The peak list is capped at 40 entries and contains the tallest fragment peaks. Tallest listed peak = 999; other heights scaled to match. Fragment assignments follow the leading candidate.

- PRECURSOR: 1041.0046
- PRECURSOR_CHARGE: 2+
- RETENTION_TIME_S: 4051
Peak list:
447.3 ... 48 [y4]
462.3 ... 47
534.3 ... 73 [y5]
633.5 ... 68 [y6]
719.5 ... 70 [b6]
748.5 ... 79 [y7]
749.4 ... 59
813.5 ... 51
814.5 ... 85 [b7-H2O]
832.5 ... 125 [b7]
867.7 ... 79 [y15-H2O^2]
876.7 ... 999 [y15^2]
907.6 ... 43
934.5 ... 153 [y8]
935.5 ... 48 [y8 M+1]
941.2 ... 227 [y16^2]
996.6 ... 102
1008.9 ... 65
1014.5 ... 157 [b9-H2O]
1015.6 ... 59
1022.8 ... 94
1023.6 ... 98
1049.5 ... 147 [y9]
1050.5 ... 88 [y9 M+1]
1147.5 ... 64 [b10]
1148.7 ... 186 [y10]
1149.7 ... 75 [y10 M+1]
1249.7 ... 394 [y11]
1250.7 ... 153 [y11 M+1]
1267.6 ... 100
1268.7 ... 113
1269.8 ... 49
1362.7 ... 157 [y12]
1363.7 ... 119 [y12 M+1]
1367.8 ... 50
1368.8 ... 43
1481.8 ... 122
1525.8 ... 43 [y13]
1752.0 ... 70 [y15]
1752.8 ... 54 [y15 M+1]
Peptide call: TVEPEYLTVDWDVSTAQK
ID confidence: 0.99
Formula: C93H141N21O33; Precursor mass error: -2.6 ppm; Matched intensity: 77%; Cleavages seen: 12 of 17; From protein: Glutamine--fructose-6-phosphate aminotransferase [isomerizing] (SAMN02745229_01446, A0A1M5YFY5); Stretches of unproven order: T1-V2, P4-E5, T15-K18

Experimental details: Digest: trypsin. Note that fragmentation was by CID. MS2 resolution: low (0.5 m/z tolerance).